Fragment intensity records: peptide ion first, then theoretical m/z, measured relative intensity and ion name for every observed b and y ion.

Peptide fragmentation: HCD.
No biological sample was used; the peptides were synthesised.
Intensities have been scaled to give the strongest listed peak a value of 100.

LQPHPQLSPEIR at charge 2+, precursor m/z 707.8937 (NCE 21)
175.119; 1 <y1>
242.150; 10 <b2>
288.203; 11 <y2>
470.267; 1 <y8^2+>
476.262; 10 <b4>
514.298; 1 <y4>
538.796; 2 <y9^2+>
573.314; 1 <b5>
587.322; 100 <y10^2+>
601.330; 2 <y5>
651.352; 2 <y11^2+>
714.414; 1 <y6>
814.457; 1 <b7>
901.489; 1 <b8>
939.526; 26 <y8>
1076.585; 1 <y9>
1127.584; 8 <b10>
1173.637; 13 <y10>
1240.668; 1 <b11>

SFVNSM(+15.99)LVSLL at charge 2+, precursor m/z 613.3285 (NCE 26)
132.102; 100 <y1>
235.108; 47 <b2>
245.186; 63 <y2>
332.218; 33 <y3>
334.176; 16 <b3>
448.219; 16 <b4>
535.251; 10 <b5>
682.286; 19 <b6>
795.371; 47 <b7>
894.439; 24 <b8>
981.471; 32 <b9>

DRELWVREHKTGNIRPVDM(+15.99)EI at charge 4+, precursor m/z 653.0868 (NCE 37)
132.102; 16 <y1>
272.135; 1 <b2>
450.574; 8 <b10^3+>
463.578; 2 <y12^3+>
478.259; 4 <b7^2+>
484.257; 4 <b11^3+>
503.264; 2 <b12^3+>
542.780; 4 <b8^2+>
604.312; 5 <y15^3+>
611.310; 6 <b9^2+>
631.006; 8 <b15^3+>
637.335; 12 <y16^3+>
663.357; 3 <b16^3+>
675.357; 6 <b10^2+>
696.380; 18 <b17^3+>
734.722; 100 <b18^3+>
783.734; 12 <b19^3+>
799.410; 2 <b6>
811.413; 5 <b13^2+>
826.748; 9 <b20^3+>

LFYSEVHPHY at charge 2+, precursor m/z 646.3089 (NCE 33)
182.081; 3 <y1>
261.160; 59 <b2>
319.140; 37 <y2>
326.664; 1 <y5^2+>
391.185; 1 <y6^2+>
416.193; 100 <y3>
424.223; 5 <b3>
434.701; 8 <y7^2+>
511.255; 1 <b4>
516.233; 15 <y8^2+>
553.252; 14 <y4>
555.772; 1 <b9^2+>
589.767; 8 <y9^2+>
640.298; 1 <b5>
652.320; 14 <y5>
739.366; 1 <b6>
781.363; 11 <y6>
868.395; 51 <y7>
876.425; 2 <b7>
1031.458; 52 <y8>
1178.526; 8 <y9>

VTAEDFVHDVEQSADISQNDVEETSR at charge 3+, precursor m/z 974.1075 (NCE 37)
175.119; 40 <y1>
201.123; 64 <b2>
262.151; 14 <y2>
363.199; 32 <y3>
401.203; 4 <b4>
492.241; 35 <y4>
507.730; 4 <b9^2+>
516.230; 11 <b5>
557.264; 3 <b10^2+>
621.284; 40 <y5>
621.786; 6 <b11^2+>
663.298; 10 <b6>
685.815; 4 <b12^2+>
720.352; 63 <y6>
762.367; 7 <b7>
835.379; 30 <y7>
899.426; 13 <b8>
949.422; 59 <y8>
1014.453; 35 <b9>
1043.472; 9 <b19^2+>
1077.481; 29 <y9>
1113.521; 22 <b10>
1129.512; 7 <y20^2+>
1164.513; 100 <y10>
1242.564; 21 <b11>
1260.560; 5 <y22^2+>
1277.597; 16 <y11>
1370.622; 7 <b12>
1392.624; 17 <y12>
1463.661; 6 <y13>
1528.691; 3 <b14>
1550.693; 6 <y14>
1643.718; 12 <b15>

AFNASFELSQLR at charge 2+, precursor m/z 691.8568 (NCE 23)
175.119; 13 <y1>
219.113; 24 <b2>
288.203; 15 <y2>
333.156; 47 <b3>
404.193; 33 <b4>
416.262; 15 <y3>
490.264; 2 <y8^2+>
491.225; 14 <b5>
503.294; 45 <y4>
525.783; 1 <y9^2+>
582.804; 17 <y10^2+>
616.378; 38 <y5>
638.293; 5 <b6>
656.338; 5 <y11^2+>
745.420; 54 <y6>
767.336; 7 <b7>
880.420; 7 <b8>
892.489; 70 <y7>
967.452; 3 <b9>
979.521; 100 <y8>
1050.558; 35 <y9>
1095.510; 2 <b10>
1164.601; 31 <y10>
1208.595; 3 <b11>

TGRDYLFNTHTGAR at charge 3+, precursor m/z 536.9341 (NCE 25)
158.092; 1 <b3^2+>
159.076; 1 <b2>
175.119; 10 <y1>
246.156; 2 <y2>
271.146; 44 <y5^2+>
303.178; 30 <y3>
315.178; 2 <b3>
321.670; 37 <y6^2+>
353.680; 7 <b6^2+>
378.691; 26 <y7^2+>
404.225; 100 <y4>
427.214; 9 <b7^2+>
430.204; 12 <b4>
452.225; 25 <y8^2+>
484.235; 17 <b8^2+>
508.767; 6 <y9^2+>
534.759; 30 <b9^2+>
541.284; 99 <y5>
590.299; 12 <y10^2+>
593.268; 18 <b5>
603.289; 35 <b10^2+>
642.332; 45 <y6>
647.812; 4 <y11^2+>
653.812; 23 <b11^2+>
682.323; 3 <b12^2+>
706.352; 70 <b6>
717.842; 9 <b13^2+>
756.375; 45 <y7>
853.420; 38 <b7>
903.443; 12 <y8>
967.463; 30 <b8>
1068.511; 26 <b9>